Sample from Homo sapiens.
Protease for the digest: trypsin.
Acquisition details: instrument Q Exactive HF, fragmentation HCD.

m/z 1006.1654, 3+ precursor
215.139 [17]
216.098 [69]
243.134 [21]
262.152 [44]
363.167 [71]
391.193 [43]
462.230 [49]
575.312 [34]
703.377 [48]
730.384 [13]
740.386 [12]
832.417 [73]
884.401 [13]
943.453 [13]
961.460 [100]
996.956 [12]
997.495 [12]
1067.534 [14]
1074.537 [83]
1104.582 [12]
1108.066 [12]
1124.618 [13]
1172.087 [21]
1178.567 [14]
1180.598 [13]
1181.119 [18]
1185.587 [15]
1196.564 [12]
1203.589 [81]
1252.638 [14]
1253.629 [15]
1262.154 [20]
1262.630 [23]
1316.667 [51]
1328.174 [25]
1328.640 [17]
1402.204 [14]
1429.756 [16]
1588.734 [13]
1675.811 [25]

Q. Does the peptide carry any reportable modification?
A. No, there is none to report.

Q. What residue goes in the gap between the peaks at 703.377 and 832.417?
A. gap=129.040; residue=glutamate (E); residue mass=129.043

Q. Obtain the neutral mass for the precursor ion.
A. Computed: 3015.474 Da. Method: (m/z − 1.00728) × 3.

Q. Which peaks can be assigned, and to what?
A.
y8+	961.460
y9+	1074.537
y10+	1203.589
y7+	832.417
b3+	363.167
b2+	216.098
y11+	1316.667
y4+	462.230
y6+	703.377
y2+	262.152
y3+	391.193
y5+	575.312
y14+	1675.811
LE internal	243.134
y20-NH3++	1172.087
y21++	1262.154
TL internal	215.139
y12+	1429.756
y10-H2O+	1185.587
y21-NH3++	1253.629
b7+	884.401
y8-H2O+	943.453
y20++	1180.598
y19-NH3++	1108.066

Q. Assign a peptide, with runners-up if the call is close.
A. TNFMYQVDTLKDMLLELEEQLAESR
Match probability: 99%
Lower-ranked matches: -